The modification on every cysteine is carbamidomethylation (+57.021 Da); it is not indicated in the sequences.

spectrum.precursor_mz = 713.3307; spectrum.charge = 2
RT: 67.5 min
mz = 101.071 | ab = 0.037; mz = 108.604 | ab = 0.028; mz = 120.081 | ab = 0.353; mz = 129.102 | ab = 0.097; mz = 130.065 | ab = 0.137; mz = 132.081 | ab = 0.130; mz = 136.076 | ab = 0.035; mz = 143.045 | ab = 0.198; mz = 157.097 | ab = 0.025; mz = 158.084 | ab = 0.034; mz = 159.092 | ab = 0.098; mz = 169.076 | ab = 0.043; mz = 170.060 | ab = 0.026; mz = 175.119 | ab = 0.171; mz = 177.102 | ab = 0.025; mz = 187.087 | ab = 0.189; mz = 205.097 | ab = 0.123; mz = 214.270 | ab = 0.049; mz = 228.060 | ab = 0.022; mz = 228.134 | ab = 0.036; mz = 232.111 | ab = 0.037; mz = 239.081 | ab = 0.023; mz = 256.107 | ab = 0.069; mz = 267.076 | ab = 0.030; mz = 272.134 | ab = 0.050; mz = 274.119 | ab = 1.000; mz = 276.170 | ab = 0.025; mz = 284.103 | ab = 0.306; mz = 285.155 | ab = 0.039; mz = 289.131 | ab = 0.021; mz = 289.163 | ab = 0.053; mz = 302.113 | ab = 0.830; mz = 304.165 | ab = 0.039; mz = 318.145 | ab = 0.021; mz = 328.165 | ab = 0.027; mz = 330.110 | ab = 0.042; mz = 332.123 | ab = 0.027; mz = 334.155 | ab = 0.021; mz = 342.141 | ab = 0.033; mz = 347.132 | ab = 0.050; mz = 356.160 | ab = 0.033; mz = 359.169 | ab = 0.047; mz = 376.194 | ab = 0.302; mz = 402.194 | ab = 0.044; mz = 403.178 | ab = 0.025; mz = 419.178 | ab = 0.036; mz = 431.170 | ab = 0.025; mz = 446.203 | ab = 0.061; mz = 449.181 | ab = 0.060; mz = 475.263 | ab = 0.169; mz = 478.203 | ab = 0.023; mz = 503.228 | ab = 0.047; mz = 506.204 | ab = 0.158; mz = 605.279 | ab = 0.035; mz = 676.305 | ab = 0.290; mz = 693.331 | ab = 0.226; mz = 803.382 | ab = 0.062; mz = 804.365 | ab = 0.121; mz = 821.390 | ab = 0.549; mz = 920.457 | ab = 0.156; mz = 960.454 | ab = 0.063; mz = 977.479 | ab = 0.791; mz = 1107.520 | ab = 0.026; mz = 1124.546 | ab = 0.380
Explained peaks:
imm. Q: 101.071
imm. F: 120.081
internal-GV-CO: 129.102
internal-GV: 157.097
imm. W: 159.092
y1: 175.119
internal-FG-CO: 177.102
internal-FG: 205.097
internal-VQ: 228.134
y2-NH3: 272.134
a2: 274.119
b2-H2O: 284.103
internal-GVQ: 285.155
y2: 289.163
b2: 302.113
internal-FGV: 304.165
internal-W(diox)V: 318.145
internal-WF: 334.155
y3-NH3: 359.169
y3: 376.194
y6-H2O++: 402.194
b3-H2O: 431.170
internal-VQW(diox): 446.203
b3: 449.181
y4: 475.263
internal-GVQW(diox): 503.228
b4: 506.204
y5-NH3: 676.305
y5: 693.331
y6-H2O: 803.382
y6-NH3: 804.365
y6: 821.390
y7: 920.457
y8-NH3: 960.454
y8: 977.479
y9-NH3: 1107.520
y9: 1124.546
Interpretation: DWFGVQW(diox)VSNR
Confidence: 90%
Alternative assignments: none in contention
Mods: dioxidation on W7; Calculated monoisotopic mass: 1424.6473 Da; Intensity explained: 83%; Bond coverage: 9 of 10; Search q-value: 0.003; Observed mass: 1424.647 Da

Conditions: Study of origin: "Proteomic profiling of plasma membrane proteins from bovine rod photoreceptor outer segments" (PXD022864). The study's record names Bos taurus and Mus musculus. Recorded for this sample: material: retina serial section; section number: 1. Enzyme: trypsin. Precursors were fragmented using HCD; instrument: Q Exactive HF.